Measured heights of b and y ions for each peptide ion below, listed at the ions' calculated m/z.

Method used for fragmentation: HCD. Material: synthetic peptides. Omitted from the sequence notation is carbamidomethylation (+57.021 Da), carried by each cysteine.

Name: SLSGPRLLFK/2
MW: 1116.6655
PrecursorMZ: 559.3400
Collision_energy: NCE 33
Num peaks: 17
147.113 350 y1
201.123 320 b2
288.155 30 b3
294.181 280 y2
356.211 20 b7(2+)
407.265 40 y3
415.766 60 y7(2+)
459.282 240 y8(2+)
515.824 110 y9(2+)
520.349 20 y4
598.331 60 b6
711.415 120 b7
773.503 110 y6
824.499 430 b8
830.525 230 y7
917.557 999 y8
971.567 320 b9

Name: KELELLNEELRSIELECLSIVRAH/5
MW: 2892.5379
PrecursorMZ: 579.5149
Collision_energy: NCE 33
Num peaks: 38
156.077 350 y1
227.114 60 y2
228.138 60 y6(3+)
241.645 20 y4(2+)
258.145 100 b2
298.187 70 y5(2+)
341.703 200 y6(2+)
363.723 10 b6(2+)
371.229 200 b3
383.215 160 y3
398.245 100 y7(2+)
399.885 20 y10(3+)
478.261 270 y8(2+)
482.283 480 y4
485.266 40 b8(2+)
500.271 360 b4
542.782 160 y9(2+)
561.638 10 y14(3+)
595.367 400 y5
599.324 180 y10(2+)
613.356 969 b5
642.347 100 y16(3+)
663.845 70 y11(2+)
682.399 999 y6
685.362 60 y17(3+)
720.387 20 y12(2+)
723.376 110 y18(3+)
726.440 160 b6
727.896 30 b12(2+)
784.438 30 b13(2+)
795.484 260 y7
841.954 20 y14(2+)
848.959 40 b14(2+)
898.496 20 y15(2+)
955.514 180 y8
963.017 20 y16(2+)
1084.557 100 y9
1197.641 20 y10

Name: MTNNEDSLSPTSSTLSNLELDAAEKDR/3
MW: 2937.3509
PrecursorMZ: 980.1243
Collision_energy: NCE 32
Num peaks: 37
175.119 250 y1
233.095 100 b2
290.146 50 y2
347.138 70 b3
418.241 140 y3
461.181 110 b4
547.283 130 y4
580.301 60 y10(2+)
590.224 160 b5
618.321 150 y5
680.839 60 y12(2+)
689.358 500 y6
787.905 50 y14(2+)
804.385 340 y7
831.421 70 y15(2+)
874.937 90 y16(2+)
905.367 40 b8
917.469 410 y8
925.461 100 y17(2+)
973.987 999 y18(2+)
992.399 70 b9
1017.503 689 y19(2+)
1046.511 440 y9
1074.045 160 y20(2+)
1117.561 250 y21(2+)
1159.595 210 y10
1175.074 180 y22(2+)
1239.596 90 y23(2+)
1273.638 240 y11
1296.617 60 y24(2+)
1353.639 50 y25(2+)
1360.670 579 y12
1473.754 180 y13
1574.802 120 y14
1661.834 120 y15
1748.866 80 y16
1946.967 60 y18

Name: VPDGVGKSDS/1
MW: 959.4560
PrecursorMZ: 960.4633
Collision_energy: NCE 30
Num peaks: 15
197.128 100 b2
308.109 30 y3
312.155 40 b3
369.177 649 b4
436.204 330 y4
468.245 549 b5
493.225 999 y5
525.267 210 b6
592.294 140 y6
649.315 759 y7
653.362 949 b7
740.394 230 b8
764.342 210 y8
855.421 629 b9
861.395 919 y9